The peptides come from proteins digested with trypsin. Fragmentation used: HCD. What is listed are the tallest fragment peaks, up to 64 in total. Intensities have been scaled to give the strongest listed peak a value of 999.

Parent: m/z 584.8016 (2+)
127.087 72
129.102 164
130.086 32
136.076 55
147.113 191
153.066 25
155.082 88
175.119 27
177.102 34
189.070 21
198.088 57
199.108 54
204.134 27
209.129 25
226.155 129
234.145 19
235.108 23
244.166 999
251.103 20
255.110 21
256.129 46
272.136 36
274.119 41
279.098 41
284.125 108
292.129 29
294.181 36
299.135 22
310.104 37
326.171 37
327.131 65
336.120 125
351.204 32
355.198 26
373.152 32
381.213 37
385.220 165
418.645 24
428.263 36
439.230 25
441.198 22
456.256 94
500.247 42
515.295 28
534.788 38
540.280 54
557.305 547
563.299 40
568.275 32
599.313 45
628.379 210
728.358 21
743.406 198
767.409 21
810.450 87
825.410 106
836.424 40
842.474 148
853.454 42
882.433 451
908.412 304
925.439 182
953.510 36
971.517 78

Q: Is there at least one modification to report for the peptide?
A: Yes: carbamylation on the N-terminus.

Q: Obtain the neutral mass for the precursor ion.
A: That works out to 1167.589 Da: (m/z − 1.00728) × 2.

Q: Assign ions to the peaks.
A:
- y1, 147.113
- y2, 244.166
- y4, 515.295
- y5, 628.379
- y6, 743.406
- y7, 842.474
- y8, 971.517
- y9²⁺, 534.788
- b2, 198.088
- b3, 327.131
- b8, 925.439
- y1-H2O, 129.102
- y1-NH3, 130.086
- y2-H2O, 226.155
- y8-H2O, 953.510
- b8-NH3, 908.412
- a3, 299.135
- internal RD, 272.136
- internal PEV, 326.171
- internal DIR, 385.220
- internal PEVD, 441.198
- internal DIRD, 500.247

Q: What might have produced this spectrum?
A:
1. [+43.0058]-GPEVDIRDPK [99%]

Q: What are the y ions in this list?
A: y1, y2, y4, y5, y6, y7, y8 and y9.

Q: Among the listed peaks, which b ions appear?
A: b2, b3 and b8.

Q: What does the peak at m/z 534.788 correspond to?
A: The ion observed at m/z 534.788 is y9²⁺. It represents the last 9 residues (PEVDIRDPK), charge 2+.

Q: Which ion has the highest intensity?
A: The ion y2 accounts for m/z 244.166: the last 2 residues (PK), charge 1+.